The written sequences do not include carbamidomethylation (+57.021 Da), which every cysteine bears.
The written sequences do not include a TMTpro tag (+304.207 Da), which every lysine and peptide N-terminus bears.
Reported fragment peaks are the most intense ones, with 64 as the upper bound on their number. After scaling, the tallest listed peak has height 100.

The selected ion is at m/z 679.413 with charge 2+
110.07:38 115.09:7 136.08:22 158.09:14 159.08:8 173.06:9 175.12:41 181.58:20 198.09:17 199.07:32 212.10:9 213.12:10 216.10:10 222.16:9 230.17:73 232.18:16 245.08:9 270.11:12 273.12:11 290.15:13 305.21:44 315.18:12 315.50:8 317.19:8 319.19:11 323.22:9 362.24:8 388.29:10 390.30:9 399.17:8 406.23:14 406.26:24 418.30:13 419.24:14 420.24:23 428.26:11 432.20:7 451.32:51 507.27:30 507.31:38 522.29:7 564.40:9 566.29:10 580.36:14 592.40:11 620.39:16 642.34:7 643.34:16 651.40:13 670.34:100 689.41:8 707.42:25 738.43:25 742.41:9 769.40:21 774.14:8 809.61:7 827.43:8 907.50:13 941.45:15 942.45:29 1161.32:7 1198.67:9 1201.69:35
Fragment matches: y1 +K 451.32 | y2 +E 580.36 | y3 +A 651.40 | y4 +S 738.43 | b1 +T 406.26 | b2 +T 507.31 | b3 +I 620.39 | b4 +S 707.42 | b6 +AE 907.50 | b4-H2O 689.41 | a3 592.40 | intact tag 305.21
Interpretation: TTISAEK (prob. 99%)
Formula: C47[13C]14H106N10[15N]4O19
Share of listed intensity explained: 24%
Backbone bonds with an ion: 6 of 6
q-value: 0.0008
From protein: Small subunit processome component 20 homolog (Utp20, Q5XG71)
Protein's organism: Mus musculus
Neutral mass: 1356.811 Da

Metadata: This sample is of Mus musculus origin. For digestion, trypsin was used. The instrument was Orbitrap Fusion Lumos.